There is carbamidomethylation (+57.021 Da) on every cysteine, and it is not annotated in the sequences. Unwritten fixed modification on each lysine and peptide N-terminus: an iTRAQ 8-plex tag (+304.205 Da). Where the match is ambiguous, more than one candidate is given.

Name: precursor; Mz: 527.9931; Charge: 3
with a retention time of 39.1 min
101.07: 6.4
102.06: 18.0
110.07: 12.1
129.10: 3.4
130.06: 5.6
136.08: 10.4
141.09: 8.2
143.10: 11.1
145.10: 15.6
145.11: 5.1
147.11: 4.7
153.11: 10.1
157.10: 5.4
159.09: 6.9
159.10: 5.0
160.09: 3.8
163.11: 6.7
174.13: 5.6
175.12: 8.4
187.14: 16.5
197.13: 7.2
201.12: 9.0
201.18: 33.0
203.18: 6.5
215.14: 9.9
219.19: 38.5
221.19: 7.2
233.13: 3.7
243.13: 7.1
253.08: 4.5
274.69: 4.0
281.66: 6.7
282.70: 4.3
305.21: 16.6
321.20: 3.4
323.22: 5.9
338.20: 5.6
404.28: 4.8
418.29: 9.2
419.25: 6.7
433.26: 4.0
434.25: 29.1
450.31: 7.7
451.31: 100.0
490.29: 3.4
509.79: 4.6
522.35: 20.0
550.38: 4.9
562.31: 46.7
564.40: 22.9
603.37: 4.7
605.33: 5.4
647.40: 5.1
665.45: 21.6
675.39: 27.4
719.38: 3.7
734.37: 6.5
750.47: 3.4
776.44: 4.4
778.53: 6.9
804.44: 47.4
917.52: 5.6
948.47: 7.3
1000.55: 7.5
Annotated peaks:
451.31  y1
804.44  b4
562.31  b2
434.25  b1
675.39  b3
564.40  y2
665.45  y3
102.06  immonium E
305.21  tag ion
187.14  int(IT-CO)
215.14  int(IT)
1000.55  b6-H2O
197.13  int(IT-H2O)
243.13  int(LE)
778.53  y4
101.07  immonium Q
917.52  b5
647.40  a3
776.44  a4
282.70  y2^2
Candidates:
#1 EQLEITIK 0.99
PTMs: only the fixed ones
Chemical formula: C57[13C]14H124N16[15N]2O21
Calculated monoisotopic mass: 1580.9599 Da
Precursor mass error: -1.5 ppm
Explained intensity: 54%
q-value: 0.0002
Precursor neutral mass: 1580.957 Da

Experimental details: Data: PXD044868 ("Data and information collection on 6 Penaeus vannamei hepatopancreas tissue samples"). The sample comes from Penaeus vannamei. Recorded for this sample: material: hepatopancreas; treatment: white spot syndrome virus infection; time: 12 h post infection. The protease here was trypsin. Measurements were performed with Q Exactive HF as the instrument.